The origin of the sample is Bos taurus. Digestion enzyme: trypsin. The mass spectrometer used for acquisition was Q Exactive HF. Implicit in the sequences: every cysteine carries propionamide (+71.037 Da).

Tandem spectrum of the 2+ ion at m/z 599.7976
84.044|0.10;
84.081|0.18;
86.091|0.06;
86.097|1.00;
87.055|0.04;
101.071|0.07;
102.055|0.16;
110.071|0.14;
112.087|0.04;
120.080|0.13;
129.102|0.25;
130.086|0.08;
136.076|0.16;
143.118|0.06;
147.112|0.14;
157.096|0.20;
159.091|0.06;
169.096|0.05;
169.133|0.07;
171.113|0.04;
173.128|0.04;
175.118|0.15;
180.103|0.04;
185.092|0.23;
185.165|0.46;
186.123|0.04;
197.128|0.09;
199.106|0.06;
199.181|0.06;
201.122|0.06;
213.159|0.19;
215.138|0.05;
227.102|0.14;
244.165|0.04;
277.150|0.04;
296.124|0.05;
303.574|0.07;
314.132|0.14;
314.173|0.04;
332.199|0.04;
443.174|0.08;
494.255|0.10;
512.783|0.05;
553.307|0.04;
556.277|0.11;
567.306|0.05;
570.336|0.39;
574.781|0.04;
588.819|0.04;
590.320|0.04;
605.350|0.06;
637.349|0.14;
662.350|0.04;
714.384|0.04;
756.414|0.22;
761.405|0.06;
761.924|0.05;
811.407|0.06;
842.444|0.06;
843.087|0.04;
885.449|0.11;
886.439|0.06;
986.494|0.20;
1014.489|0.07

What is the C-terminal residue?
Arginine, symbol R.

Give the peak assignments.
immonium L/I (86.097), y5 (570.336), b2 (185.092), y6 (756.414), a2 (157.096), immonium E (102.055), y1 (175.118), b3 (314.132), y7 (885.449), y9^2 (556.277), immonium E-18 (84.044), b4 (443.174), y8 (1014.489), immonium W (159.091), b3-18 (296.124), y5-17 (553.307), immonium R-17 (112.087), immonium N (87.055)

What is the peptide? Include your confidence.
1) SPEEWPNLAR | 0.99

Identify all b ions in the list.
b2, b3 and b4.

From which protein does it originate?
AMP deaminase (AMPD3, E1BA23), residues 455 to 464.

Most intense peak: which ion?
The m/z 86.097 peak is immonium L/I, meaning the immonium ion of leucine or isoleucine.

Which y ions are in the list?
y1, y5, y6, y7, y8 and y9.